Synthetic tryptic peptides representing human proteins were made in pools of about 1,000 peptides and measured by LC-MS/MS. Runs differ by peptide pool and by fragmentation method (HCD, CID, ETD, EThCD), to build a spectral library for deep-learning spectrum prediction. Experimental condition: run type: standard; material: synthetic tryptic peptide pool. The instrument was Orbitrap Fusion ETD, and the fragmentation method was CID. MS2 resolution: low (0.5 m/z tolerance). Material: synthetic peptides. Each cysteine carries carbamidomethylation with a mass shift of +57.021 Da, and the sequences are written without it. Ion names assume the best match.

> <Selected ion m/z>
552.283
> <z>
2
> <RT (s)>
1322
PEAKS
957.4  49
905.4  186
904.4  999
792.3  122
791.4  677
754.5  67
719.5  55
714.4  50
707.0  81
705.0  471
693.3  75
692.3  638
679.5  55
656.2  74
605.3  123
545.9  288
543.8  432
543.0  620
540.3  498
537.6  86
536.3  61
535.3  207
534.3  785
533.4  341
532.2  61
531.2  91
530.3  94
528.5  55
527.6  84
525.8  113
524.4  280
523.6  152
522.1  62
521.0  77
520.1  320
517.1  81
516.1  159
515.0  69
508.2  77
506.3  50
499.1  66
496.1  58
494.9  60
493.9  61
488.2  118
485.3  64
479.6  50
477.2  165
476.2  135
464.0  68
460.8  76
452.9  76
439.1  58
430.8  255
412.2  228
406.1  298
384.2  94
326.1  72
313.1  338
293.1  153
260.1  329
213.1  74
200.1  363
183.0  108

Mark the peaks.
y4 (476.2); y5 (605.3); y6 (692.3); y7 (791.4); y8 (904.4); y8²⁺ (452.9); b2 (200.1); b3 (313.1); b4 (412.2); b5 (499.1); b9 (957.4); b2-NH3 (183.0); a4 (384.2); prec-H2O²⁺ (543.0); y6 M+1 (693.3); y7 M+1 (792.3); y8 M+1 (905.4)

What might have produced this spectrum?
AQLVSEDVDK, 99%

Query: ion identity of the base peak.
m/z 904.4 is labelled y8, which refers to the last 8 residues (LVSEDVDK), charge 1+.

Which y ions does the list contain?
y4, y5, y6, y7 and y8.

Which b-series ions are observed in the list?
b2, b3, b4, b5 and b9.